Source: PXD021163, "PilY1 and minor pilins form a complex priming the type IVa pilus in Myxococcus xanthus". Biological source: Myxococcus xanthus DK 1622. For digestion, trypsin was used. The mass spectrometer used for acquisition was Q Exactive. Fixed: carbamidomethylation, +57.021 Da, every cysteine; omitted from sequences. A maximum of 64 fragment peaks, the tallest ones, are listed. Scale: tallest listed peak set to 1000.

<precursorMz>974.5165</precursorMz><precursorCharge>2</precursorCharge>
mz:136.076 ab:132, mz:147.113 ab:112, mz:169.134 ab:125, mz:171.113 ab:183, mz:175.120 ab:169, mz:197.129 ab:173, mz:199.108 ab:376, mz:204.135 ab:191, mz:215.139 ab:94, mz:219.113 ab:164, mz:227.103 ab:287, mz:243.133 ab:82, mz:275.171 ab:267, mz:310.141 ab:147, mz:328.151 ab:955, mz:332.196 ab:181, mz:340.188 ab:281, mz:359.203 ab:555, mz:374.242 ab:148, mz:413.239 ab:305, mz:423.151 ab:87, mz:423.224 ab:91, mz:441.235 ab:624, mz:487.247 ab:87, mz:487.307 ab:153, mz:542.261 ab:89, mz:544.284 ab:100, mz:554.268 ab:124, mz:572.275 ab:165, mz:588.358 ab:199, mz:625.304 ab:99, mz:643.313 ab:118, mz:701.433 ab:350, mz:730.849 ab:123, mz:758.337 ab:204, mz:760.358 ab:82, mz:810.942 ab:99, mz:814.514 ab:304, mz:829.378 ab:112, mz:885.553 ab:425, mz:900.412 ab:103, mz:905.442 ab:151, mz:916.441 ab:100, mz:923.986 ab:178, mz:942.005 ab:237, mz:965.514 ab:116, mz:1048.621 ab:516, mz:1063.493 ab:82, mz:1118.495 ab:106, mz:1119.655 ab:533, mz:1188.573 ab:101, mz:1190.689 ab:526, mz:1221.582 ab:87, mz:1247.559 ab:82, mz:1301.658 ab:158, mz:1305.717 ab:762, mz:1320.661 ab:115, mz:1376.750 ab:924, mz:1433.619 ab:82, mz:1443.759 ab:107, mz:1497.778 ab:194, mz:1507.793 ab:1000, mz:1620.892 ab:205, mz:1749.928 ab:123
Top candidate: TPEIMADAAYAILTKPSR (almost certain, 99%)
Molecular formula: C86H142N22O27S; Calculated monoisotopic mass: 1947.0135 Da; Mass error: +2.5 ppm; Matched intensity: 77%; Cleavages seen: 14 of 17; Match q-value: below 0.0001; Protein: Oxidoreductase, short chain dehydrogenase/reductase family (MXAN_7310, Q1CW00); Species: Myxococcus xanthus; Neutral mass: 1947.018 Da; Order not fixed by the main ion series: L13-K15, P16-S17
Annotation:
136.076	immonium Y
171.113	a2
175.120	y1
197.129	int(LT-H2O)
199.108	b2
215.139	int(LT)
227.103	int(PE)
243.133	int(EI)
310.141	b3-H2O
328.151	b3
340.188	int(PEI)
359.203	y3
413.239	a4
423.224	b4-H2O
441.235	b4
542.261	int(PEIMA)
544.284	a5
554.268	b5-H2O
572.275	b5
625.304	b6-H2O
643.313	b6
701.433	y6
758.337	b7
810.942	y15++
814.514	y7
829.378	b8
885.553	y8
900.412	b9
923.986	y17++
965.514	prec-H2O++
1048.621	y9
1119.655	y10
1190.689	y11
1305.717	y12
1376.750	y13
1507.793	y14
1620.892	y15
1749.928	y16